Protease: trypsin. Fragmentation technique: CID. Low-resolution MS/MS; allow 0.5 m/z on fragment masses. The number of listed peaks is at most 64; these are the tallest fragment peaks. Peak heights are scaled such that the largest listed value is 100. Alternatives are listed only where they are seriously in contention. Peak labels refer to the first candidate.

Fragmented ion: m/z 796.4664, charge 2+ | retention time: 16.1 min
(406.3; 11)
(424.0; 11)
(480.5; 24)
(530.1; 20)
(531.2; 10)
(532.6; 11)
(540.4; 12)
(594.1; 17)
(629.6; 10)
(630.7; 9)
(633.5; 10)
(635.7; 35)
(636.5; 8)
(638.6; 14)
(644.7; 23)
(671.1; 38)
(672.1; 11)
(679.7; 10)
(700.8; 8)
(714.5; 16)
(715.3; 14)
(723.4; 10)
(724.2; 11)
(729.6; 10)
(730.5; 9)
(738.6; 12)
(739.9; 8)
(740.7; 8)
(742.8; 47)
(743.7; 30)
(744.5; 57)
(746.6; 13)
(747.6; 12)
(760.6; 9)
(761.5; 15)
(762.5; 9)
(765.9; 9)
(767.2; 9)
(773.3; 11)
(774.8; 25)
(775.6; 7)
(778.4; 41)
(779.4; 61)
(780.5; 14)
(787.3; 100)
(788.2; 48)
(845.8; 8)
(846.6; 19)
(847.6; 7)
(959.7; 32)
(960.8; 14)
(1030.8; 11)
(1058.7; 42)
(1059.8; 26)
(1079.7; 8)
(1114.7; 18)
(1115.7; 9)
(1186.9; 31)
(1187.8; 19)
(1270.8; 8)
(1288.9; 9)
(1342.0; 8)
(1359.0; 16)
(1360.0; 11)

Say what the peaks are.
406.3 is y4; 633.5 is y6; 746.6 is y7; 845.8 is y8; 1114.7 is y11; 1342.0 is y13; 846.6 is b8; 959.7 is b9; 480.5 is b9^2; 1058.7 is b10; 530.1 is b10^2; 1186.9 is b11; 594.1 is b11^2; 644.7 is b12^2; 1359.0 is b13; 729.6 is b7-H2O or y7-NH3; 787.3 is parent-H2O^2; 847.6 is b8 iso1; 960.8 is b9 iso1; 1059.8 is b10 iso1; 1115.7 is y11 iso1; 1187.8 is b11 iso1; 1360.0 is b13 iso1

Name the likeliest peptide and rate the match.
{"IHARPATVLVQTASK": 0.99}

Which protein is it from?
Phosphocarrier protein HPr (ptsH, P08877), residues 14 to 28.

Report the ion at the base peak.
The ion parent-H2O^2 gives the peak at m/z 787.3; it corresponds to the whole peptide after loss of water.

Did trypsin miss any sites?
The peptide contains none.

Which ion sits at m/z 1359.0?
m/z: 1359.0 | Ion: b13 | Description: the first 13 residues (IHARPATVLVQTA), charge 1+